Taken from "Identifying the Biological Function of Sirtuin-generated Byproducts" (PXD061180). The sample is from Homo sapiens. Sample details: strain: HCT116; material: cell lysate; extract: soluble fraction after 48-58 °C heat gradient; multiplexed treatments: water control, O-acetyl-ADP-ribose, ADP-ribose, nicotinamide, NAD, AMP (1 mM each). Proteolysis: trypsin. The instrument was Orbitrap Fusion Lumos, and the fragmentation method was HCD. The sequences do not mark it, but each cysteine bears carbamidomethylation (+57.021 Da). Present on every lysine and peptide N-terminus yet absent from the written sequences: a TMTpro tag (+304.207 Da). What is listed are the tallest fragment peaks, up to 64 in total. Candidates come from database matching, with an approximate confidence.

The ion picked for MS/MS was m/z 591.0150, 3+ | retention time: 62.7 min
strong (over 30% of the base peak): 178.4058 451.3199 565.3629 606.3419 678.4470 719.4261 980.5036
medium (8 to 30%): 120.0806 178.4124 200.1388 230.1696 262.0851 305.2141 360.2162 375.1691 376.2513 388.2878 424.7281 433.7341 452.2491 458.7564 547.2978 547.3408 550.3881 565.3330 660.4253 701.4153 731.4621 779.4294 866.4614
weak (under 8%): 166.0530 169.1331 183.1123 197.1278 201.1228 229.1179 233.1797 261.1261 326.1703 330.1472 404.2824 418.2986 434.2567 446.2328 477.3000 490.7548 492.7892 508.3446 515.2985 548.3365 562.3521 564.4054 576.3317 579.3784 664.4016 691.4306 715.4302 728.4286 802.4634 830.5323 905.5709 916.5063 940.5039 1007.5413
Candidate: ATELM(+15.99)NILNK, 99%
Theoretical neutral mass: 1770.0207 Da
Error: +1.4 ppm
Matched intensity: 56%
Bonds covered: 9 of 9
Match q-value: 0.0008
From protein: Calpain small subunit 1 (CAPNS1, P04632)
Protein positions: 117-126
Observed mass: 1770.023 Da
Cleavage: one end was not made by the enzyme
Annotated peaks: LM(+15.99) internal (261.1261), M(+15.99)N internal (262.0851), intact tag (305.2141), LM(+15.99)N internal (375.1691), b1 (376.2513), y1 (451.3199), b2 (477.3000), y2-NH3 (548.3365), y2 (565.3629), b3 (606.3419), y3 (678.4470), a4 (691.4306), b4-H2O (701.4153), b4 (719.4261), b5-CH4SO (802.4634), b5 (866.4614), y5 (905.5709), b6-CH4SO (916.5063), b6 (980.5036)